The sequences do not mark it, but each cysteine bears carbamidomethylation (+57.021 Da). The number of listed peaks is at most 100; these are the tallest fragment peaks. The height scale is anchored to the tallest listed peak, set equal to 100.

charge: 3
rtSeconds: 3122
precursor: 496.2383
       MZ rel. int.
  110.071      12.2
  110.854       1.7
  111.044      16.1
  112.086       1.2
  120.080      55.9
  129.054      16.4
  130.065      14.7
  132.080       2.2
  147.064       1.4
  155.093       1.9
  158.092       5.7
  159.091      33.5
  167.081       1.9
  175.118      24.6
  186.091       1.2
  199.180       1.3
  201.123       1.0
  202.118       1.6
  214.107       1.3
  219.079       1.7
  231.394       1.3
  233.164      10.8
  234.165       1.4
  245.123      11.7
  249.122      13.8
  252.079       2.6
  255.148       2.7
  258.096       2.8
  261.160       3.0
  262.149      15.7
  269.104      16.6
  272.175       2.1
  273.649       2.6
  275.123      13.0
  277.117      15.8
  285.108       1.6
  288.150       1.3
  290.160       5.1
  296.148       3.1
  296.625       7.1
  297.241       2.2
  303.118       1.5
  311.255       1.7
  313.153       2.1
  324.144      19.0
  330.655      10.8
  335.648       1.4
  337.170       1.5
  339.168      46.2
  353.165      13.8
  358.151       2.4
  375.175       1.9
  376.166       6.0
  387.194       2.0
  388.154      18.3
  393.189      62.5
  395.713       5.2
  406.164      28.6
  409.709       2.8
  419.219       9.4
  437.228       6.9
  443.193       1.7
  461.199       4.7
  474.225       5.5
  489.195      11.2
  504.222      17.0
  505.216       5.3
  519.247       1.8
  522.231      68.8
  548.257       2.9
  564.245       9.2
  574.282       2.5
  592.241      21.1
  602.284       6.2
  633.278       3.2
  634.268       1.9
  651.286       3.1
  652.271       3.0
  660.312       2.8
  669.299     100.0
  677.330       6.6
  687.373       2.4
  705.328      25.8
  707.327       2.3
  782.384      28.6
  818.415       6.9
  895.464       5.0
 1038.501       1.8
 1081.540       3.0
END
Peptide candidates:
- MHHWLLFEMSR (prob. 99%)
PTMs: none | Elemental formula: C68H99N19O15S2 | Calculated mass: 1485.7009 Da | Matched intensity: 76% | Species: Homo sapiens | Neutral mass: 1485.693 Da
Explained peaks: y1 = 175.118, y2 = 262.149, y3 = 393.189, y4 = 522.231, y5 = 669.299, y6 = 782.384, y7 = 895.464, y8 = 1081.540, b2 = 269.104, b3 = 406.164, b4 = 592.241, b4^2+ = 296.625, b5 = 705.328, b5^2+ = 353.165, b6 = 818.415, b6^2+ = 409.709, y1-NH3 = 158.092, y2-NH3 = 245.123, y3-H2O = 375.175, y3-NH3 = 376.166, y4-H2O = 504.222, y5-H2O = 651.286, y5-NH3 = 652.271, b3-H2O = 388.154, a4 = 564.245, a5 = 677.330, MS internal = 219.079, LF-CO internal = 233.164, FE-CO internal = 249.122, LF internal = 261.160, HH internal = 275.123, FE internal = 277.117, HW-CO internal = 296.148, HW internal = 324.144, HWL internal = 437.228, HHW internal = 461.199, HHWL internal = 574.282, H immonium = 110.071, R-NH3 immonium = 112.086, F immonium = 120.080, W immonium = 159.091, LF-CO internal 13C = 234.165

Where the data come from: organism=Homo sapiens. Peptide fragmentation: HCD.